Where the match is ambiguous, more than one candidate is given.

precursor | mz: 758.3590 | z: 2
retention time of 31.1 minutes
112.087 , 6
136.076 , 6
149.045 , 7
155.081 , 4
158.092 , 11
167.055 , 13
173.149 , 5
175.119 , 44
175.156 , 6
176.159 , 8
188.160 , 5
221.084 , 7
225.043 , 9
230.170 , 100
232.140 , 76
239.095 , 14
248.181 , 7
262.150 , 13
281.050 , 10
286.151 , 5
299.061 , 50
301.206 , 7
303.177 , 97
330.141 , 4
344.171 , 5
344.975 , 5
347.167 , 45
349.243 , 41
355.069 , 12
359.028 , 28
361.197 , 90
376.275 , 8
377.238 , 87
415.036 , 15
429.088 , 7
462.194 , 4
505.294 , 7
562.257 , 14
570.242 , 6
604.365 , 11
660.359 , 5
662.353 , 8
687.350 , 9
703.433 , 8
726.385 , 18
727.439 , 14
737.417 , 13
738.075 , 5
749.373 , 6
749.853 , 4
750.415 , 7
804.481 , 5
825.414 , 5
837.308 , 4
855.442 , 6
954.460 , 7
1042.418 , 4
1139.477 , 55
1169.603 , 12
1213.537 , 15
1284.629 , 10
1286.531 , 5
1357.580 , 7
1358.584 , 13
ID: [TMT6plex]-FPGMYESGDGAR [confident, 99%]
Modifications: a TMT 6/10/11-plex tag on the N-terminus; Chemical formula: C63[13C]4H99N16[15N]O21S; Calculated monoisotopic mass: 1514.7027 Da; Mass error: +0.5 ppm; Explained intensity: 45%; Bond coverage: 7 of 11; Species: Oceanidesulfovibrio marinus; Order not fixed by the main ion series: G3-M4, S7-D9, G10-A11
Fragment ions:
112.087 , 6 <Imm-R-NH3>
136.076 , 6 <Imm-Y>
149.045 , 7 <?>
155.081 , 4 <?>
158.092 , 11 <y1-NH3>
167.055 , 13 <?>
173.149 , 5 <?>
175.119 , 44 <y1>
175.156 , 6 <?>
176.159 , 8 <?>
188.160 , 5 <?>
221.084 , 7 <?>
225.043 , 9 <?>
230.170 , 100 <whole tag>
232.140 , 76 <?>
239.095 , 14 <?>
248.181 , 7 <?>
262.150 , 13 <?>
281.050 , 10 <?>
286.151 , 5 <y3-NH3>
299.061 , 50 <?>
301.206 , 7 <?>
303.177 , 97 <y3>
330.141 , 4 <?>
344.171 , 5 <?>
344.975 , 5 <?>
347.167 , 45 <?>
349.243 , 41 <a1>
355.069 , 12 <?>
359.028 , 28 <?>
361.197 , 90 <?>
376.275 , 8 <?>
377.238 , 87 <b1>
415.036 , 15 <?>
429.088 , 7 <?>
462.194 , 4 <?>
505.294 , 7 <?>
562.257 , 14 <y6>
570.242 , 6 <y11^2>
604.365 , 11 <?>
660.359 , 5 <?>
662.353 , 8 <b4>
687.350 , 9 <?>
703.433 , 8 <?>
726.385 , 18 <?>
727.439 , 14 <?>
737.417 , 13 <?>
738.075 , 5 <?>
749.373 , 6 <?>
749.853 , 4 <?>
750.415 , 7 <?>
804.481 , 5 <?>
825.414 , 5 <b5>
837.308 , 4 <?>
855.442 , 6 <?>
954.460 , 7 <b6>
1042.418 , 4 <y10>
1139.477 , 55 <y11>
1169.603 , 12 <?>
1213.537 , 15 <b9>
1284.629 , 10 <?>
1286.531 , 5 <?>
1357.580 , 7 <?>
1358.584 , 13 <?>

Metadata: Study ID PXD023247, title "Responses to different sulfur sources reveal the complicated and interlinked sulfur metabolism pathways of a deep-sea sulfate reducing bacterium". The sample material stems from Oceanidesulfovibrio marinus. Experimental condition: run type: fraction series; strain: CS1; material: cells. The protease here was trypsin. Spectra were recorded on Q Exactive Plus using HCD fragmentation.